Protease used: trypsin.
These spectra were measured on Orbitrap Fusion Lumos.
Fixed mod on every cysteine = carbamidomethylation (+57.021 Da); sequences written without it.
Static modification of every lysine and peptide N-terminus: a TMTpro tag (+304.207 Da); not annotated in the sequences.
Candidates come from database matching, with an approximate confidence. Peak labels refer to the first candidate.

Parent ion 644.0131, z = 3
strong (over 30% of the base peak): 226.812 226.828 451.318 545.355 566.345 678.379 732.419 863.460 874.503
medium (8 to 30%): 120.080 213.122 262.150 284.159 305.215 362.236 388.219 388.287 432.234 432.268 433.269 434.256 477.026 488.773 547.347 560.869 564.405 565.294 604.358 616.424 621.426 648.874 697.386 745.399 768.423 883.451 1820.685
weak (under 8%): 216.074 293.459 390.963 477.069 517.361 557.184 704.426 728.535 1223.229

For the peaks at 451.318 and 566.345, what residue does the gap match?
Observed 115.027, residue mass 115.027, matched to aspartate (D).

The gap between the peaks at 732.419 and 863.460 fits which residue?
The step is 131.041; methionine (M) has residue mass 131.040 and matches it.

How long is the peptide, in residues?
Residues: 12.

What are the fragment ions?
y1 +K = 451.318, y2 +D = 566.345, y3 +M = 697.386, y4 +A = 768.423, y5 +D = 883.451, b1 +E = 434.256, b3 +IG = 604.358, b4 +Q = 732.419, b5 +M = 863.460, a4 = 704.426, intact tag = 305.215

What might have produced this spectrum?
EIGQMLADAMDK
Posterior probability: 99%

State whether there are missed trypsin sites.
There are none.

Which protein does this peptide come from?
Chaperonin GroEL (groEL, Q6MRI1), residues 156 to 167.

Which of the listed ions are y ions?
y1, y2, y3, y4 and y5.